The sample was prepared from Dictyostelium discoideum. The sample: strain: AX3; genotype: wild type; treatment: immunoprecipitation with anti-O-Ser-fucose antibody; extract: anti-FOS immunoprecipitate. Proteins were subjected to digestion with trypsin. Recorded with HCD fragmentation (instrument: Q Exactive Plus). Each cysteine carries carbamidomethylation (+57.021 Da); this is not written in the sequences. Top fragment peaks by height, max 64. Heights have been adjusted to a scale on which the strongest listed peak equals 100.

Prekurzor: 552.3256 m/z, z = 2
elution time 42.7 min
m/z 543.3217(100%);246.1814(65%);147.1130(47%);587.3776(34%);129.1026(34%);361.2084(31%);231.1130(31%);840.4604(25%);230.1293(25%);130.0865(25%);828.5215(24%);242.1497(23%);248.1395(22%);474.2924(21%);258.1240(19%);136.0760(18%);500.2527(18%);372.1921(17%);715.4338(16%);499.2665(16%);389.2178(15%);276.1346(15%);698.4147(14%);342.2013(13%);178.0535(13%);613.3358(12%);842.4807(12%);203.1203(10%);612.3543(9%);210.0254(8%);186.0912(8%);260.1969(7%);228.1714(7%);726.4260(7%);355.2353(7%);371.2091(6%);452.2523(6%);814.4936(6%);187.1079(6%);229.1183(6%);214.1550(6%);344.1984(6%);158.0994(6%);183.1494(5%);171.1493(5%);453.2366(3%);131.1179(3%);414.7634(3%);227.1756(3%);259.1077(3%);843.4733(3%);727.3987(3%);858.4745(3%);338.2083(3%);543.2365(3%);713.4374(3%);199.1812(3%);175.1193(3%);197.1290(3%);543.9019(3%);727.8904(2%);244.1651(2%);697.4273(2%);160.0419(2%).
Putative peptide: QFLQLIDVK (confident, 99%)
PTMs: none
Precursor mass error: -1.8 ppm
Explained intensity: 76%
Bond coverage: 7 of 8
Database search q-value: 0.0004
Protein: Uncharacterized protein (DDB_G0267804, Q55G58)
Protein's organism: Dictyostelium discoideum
Residues whose order the peaks leave open: Q1-F2
Peak annotations: 129.10 = y1-18; 130.09 = y1-17; 147.11 = y1; 199.18 = int. LI-28; 214.16 = int. LQ-28; 227.18 = int. LI; 228.17 = y2-18; 229.12 = int. ID; 242.15 = int. LQ; 246.18 = y2; 248.14 = a2; 258.12 = b2-18; 259.11 = b2-17; 276.13 = b2; 342.20 = int. LID; 355.24 = int. LQL; 361.21 = y3; 371.21 = b3-18; 372.19 = b3-17; 389.22 = b3; 414.76 = y7(2+); 474.29 = y4; 499.27 = b4-18; 500.25 = b4-17; 543.32 = precursor-18(2+); 587.38 = y5; 612.35 = b5-18; 613.34 = b5-17; 697.43 = y6-18; 698.41 = y6-17; 715.43 = y6; 726.43 = b6-17; 828.52 = y7; 840.46 = b7-18; 858.47 = b7